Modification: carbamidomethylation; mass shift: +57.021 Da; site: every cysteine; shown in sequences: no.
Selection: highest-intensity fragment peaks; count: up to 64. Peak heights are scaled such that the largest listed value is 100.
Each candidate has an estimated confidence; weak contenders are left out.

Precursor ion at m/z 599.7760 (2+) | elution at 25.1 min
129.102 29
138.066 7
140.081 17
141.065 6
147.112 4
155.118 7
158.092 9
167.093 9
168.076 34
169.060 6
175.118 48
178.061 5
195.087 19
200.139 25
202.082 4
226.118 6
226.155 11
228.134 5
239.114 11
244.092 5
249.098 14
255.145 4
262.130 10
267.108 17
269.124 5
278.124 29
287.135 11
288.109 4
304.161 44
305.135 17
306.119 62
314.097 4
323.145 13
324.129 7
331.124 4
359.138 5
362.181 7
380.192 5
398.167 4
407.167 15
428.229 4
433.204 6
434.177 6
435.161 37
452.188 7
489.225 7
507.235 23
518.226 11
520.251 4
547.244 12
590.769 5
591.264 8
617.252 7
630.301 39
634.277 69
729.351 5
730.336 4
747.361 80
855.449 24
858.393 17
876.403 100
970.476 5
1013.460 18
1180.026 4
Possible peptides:
* QGHELSNEER: 0.99
Molecular formula: C47H75N17O20 | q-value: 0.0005 | Specificity: one end was not made by the enzyme
What each peak is: a2 = 158.09 | int GH-CO = 167.09 | b2-H2O = 168.08 | b2-NH3 = 169.06 | y1 = 175.12 | int GH = 195.09 | int SN = 202.08 | int HE-CO = 239.11 | int NE = 244.09 | int HE-H2O = 249.10 | int HE = 267.11 | y2-NH3 = 287.14 | y2 = 304.16 | b3-H2O = 305.14 | b3-NH3 = 306.12 | b3 = 323.15 | int GHE = 324.13 | int SNE = 331.12 | int HEL-H2O = 362.18 | int HEL = 380.19 | y3 = 433.20 | b4-H2O = 434.18 | b4-NH3 = 435.16 | b4 = 452.19 | y8^2 = 507.24 | y4 = 547.24 | p-H2O^2 = 590.77 | p-NH3^2 = 591.26 | y5-NH3 = 617.25 | y5 = 634.28 | y6-H2O = 729.35 | y6-NH3 = 730.34 | y6 = 747.36 | y7-H2O = 858.39 | y7 = 876.40 | y8 = 1013.46

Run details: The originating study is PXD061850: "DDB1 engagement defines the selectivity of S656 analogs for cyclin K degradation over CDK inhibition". Organism(s): Homo sapiens. Conditions of this sample: strain: OCI-AML5; material: cells. Peptides were produced with trypsin as the protease. Fragmentation: HCD; instrument: Q Exactive HF.